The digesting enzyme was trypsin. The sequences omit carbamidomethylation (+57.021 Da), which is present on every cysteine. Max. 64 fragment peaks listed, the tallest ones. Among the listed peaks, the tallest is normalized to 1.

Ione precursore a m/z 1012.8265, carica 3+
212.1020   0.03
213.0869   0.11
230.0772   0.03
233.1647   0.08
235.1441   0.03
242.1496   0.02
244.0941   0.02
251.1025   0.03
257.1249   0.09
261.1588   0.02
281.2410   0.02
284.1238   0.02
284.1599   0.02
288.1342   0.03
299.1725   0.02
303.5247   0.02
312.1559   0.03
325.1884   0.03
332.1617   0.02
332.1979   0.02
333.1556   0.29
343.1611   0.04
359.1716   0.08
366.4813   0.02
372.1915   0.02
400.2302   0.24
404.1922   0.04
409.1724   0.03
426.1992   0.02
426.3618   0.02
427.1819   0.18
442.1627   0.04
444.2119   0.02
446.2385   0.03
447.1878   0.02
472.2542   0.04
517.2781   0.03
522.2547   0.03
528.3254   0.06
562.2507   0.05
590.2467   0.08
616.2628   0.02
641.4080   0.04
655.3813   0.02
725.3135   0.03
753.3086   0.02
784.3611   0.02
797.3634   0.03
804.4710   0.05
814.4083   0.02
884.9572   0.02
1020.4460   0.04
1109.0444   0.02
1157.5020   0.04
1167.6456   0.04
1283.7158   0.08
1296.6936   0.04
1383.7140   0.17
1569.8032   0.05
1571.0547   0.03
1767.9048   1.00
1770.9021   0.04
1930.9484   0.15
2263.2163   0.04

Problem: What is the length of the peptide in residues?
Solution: Length: 25 residues.

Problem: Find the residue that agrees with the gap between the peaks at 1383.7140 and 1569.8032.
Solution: The gap equals 186.0892 and corresponds to tryptophan (W), which has a residue mass of 186.0793.

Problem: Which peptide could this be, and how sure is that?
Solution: GQFIAPDVDYYPTWSESYLYLKPQR (almost certain)

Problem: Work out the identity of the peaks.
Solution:
m/z 400.23: y3
m/z 528.33: y4
m/z 641.41: y5
m/z 804.47: y6
m/z 1167.65: y9
m/z 1296.69: y10
m/z 1383.71: y11
m/z 1569.80: y12
m/z 1767.90: y14
m/z 333.16: b3
m/z 446.24: b4
m/z 517.28: b5
m/z 213.09: internal-PD
m/z 233.16: internal-FI-CO
m/z 251.10: internal-SY
m/z 261.16: internal-FI
m/z 284.12: internal-APD
m/z 288.13: internal-TW
m/z 312.16: internal-PDV
m/z 332.20: internal-FIA
m/z 427.18: internal-PDVD
m/z 442.16: internal-DYY
m/z 590.25: internal-PDVDY
m/z 753.31: internal-PDVDYY

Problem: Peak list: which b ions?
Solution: b3, b4 and b5.

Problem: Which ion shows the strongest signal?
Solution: The signal at m/z 1767.9048 is annotated y14: the last 14 residues (PTWSESYLYLKPQR), charge 1+.

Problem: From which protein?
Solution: Uncharacterized protein (G4M0C1), residues 71 to 95.